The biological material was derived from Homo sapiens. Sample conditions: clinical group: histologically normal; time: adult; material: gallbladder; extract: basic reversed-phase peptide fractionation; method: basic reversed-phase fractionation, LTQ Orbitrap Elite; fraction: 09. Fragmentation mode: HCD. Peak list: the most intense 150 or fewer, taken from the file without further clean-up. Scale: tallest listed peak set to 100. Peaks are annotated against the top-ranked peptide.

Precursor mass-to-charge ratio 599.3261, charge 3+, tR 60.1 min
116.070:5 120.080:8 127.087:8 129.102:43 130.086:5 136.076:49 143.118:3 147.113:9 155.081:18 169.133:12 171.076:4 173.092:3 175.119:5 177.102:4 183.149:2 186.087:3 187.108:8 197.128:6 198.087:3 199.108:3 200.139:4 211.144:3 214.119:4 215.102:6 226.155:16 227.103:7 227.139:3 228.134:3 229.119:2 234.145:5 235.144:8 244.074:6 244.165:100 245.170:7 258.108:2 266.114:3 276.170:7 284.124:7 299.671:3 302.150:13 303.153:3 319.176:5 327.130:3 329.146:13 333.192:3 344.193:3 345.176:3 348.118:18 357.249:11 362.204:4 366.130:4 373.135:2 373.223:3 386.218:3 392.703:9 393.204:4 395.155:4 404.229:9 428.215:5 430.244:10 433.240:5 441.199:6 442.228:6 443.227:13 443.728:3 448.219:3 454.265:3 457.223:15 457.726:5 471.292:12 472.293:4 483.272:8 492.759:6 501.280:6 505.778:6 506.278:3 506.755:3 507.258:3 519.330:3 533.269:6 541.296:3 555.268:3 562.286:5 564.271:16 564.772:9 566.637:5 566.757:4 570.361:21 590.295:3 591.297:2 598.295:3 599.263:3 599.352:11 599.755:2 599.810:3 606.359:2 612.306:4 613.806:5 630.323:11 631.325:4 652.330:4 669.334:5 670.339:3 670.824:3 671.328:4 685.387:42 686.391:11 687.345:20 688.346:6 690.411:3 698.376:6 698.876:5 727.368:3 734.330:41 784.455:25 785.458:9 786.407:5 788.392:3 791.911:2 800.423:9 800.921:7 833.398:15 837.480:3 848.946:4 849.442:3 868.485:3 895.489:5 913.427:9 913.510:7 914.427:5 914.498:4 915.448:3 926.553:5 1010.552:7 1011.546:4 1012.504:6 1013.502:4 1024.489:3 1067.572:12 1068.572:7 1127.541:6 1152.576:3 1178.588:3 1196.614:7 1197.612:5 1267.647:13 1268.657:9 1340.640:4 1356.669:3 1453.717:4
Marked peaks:
244.17  y2
129.10  y1-H2O
685.39  y6
784.46  y7
570.36  y5
226.16  a3
329.15  int(DVN)
1267.65  y12
302.15  int(PGF)
169.13  a2
471.29  y4
1067.57  y10
630.32  int(PGFKAE)
686.39  y6 isotope
357.25  y3
430.24  int(PGFK)
404.23  int(GFKA)
147.11  y1
1268.66  y12 isotope
785.46  y7 isotope
800.42  y15++
120.08  immonium F
1010.55  y9
800.92  y15++ isotope
284.12  int(EGP)
1196.61  y11
1068.57  y10 isotope
245.17  y2 isotope
505.78  y9++
442.23  int(DVNL)
698.38  y13++
501.28  int(PGFKA)
197.13  b2
1012.50  b10
441.20  int(PEVD)
1197.61  y11 isotope
130.09  y1-NH3
786.41  b8
613.81  b12++
428.22  int(VDVN)
698.88  y13++ isotope
895.49  y8-H2O
631.33  int(PGFKAE) isotope
848.95  y16++
472.29  y4 isotope
1013.50  b10 isotope
506.28  y9++ isotope
590.30  y11-NH3++
333.19  int(GFK)
507.26  b10++ isotope
506.76  b10++
454.27  y4-NH3
227.14  y2-NH3
849.44  y16++ isotope
303.15  int(PGF) isotope
266.11  int(EGP-H2O)
258.11  int(AEG)
791.91  y15-NH3++
Proposed peptides: {"VPGFKAEGPEVDVNLPK": "99%"}
PTMs: none
Formula: C82H130N20O25
Monoisotopic mass: 1794.9516 Da
Mass error: +2.7 ppm
Matched intensity: 51%
Backbone bonds with an ion: 14 of 16
Protein: Neuroblast differentiation-associated protein AHNAK (AHNAK, Q09666)
Location: 759-775
Observed mass: 1794.956 Da
Order taken from the database: G3-F4, P9-E10